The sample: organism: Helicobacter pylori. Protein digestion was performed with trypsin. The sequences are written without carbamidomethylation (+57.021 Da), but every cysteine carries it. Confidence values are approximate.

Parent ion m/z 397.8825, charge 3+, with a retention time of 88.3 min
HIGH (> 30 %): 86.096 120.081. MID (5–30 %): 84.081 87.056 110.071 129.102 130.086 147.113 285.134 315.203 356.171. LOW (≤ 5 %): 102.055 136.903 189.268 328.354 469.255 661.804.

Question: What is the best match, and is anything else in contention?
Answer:
1. HFALFFNPAK	high, 99%

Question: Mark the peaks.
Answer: imm F = 120.08, imm L/I = 86.10, imm H = 110.07, b2 = 285.13, y3 = 315.20, imm N = 87.06, imm K-NH3 = 84.08, y1-H2O = 129.10, b3 = 356.17, y1-NH3 = 130.09, y1 = 147.11, b4 = 469.26